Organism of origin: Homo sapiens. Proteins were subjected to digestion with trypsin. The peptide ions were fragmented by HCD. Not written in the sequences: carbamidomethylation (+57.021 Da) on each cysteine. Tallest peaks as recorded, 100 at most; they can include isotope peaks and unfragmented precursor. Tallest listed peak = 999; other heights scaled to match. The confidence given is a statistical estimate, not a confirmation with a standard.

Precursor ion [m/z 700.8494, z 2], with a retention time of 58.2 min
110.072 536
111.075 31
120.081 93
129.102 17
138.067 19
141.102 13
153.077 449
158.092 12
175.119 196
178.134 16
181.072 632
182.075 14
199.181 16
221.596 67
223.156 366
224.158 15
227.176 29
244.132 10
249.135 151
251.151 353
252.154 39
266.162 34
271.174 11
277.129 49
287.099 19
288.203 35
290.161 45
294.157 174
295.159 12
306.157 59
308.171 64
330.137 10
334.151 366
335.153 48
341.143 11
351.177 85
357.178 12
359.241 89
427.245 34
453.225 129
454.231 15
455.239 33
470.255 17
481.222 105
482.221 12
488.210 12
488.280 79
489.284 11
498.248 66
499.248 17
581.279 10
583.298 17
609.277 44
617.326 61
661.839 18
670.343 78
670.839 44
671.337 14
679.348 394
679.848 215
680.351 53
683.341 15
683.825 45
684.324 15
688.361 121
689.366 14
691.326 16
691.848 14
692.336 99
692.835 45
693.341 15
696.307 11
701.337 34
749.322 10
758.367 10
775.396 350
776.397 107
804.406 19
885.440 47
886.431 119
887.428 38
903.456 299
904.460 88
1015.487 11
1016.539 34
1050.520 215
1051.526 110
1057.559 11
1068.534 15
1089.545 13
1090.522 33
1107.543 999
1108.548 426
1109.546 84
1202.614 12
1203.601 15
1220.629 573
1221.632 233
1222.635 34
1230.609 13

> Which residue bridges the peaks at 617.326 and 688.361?
The distance between the peaks is 71.035, which fits the residue mass of alanine (A), 71.037.

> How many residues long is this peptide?
Number of residues: 12.

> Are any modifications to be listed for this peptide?
Yes. Mods: carbamylation on the N-terminus.

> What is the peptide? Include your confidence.
- [+43.0058]-HLGFQSAEEALR 99%

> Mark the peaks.
175.119 is y1 | 288.203 is y2 | 359.241 is y3 | 488.280 is y4 | 617.326 is y5 | 688.361 is y6 | 775.396 is y7 | 903.456 is y8 | 1050.520 is y9 | 1107.543 is y10 | 1220.629 is y11 | 181.072 is b1 | 294.157 is b2 | 351.177 is b3 | 498.248 is b4 | 158.092 is y1-NH3 | 271.174 is y2-NH3 | 758.367 is y7-NH3 | 885.440 is y8-H2O | 886.431 is y8-NH3 | 1090.522 is y10-NH3 | 1202.614 is y11-H2O | 1203.601 is y11-NH3 | 609.277 is b5-NH3 | 696.307 is b6-NH3 | 153.077 is a1 | 266.162 is a2 | 691.848 is precursor-H2O^2+ | 692.336 is precursor-NH3^2+ | 110.072 is imm(H) | 120.081 is imm(F) | 111.075 is imm(H) isotope | 182.075 is b1 isotope | 295.159 is b2 isotope | 489.284 is y4 isotope | 499.248 is b4 isotope | 689.366 is y6 isotope | 692.835 is precursor-NH3^2+ isotope | 693.341 is precursor-NH3^2+ 2nd isotope | 776.397 is y7 isotope | 887.428 is y8-NH3 isotope | 904.460 is y8 isotope | 1051.526 is y9 isotope | 1108.548 is y10 isotope | 1109.546 is y10 2nd isotope | 1221.632 is y11 isotope | 1222.635 is y11 2nd isotope

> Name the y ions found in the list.
y1, y2, y3, y4, y5, y6, y7, y8, y9, y10 and y11.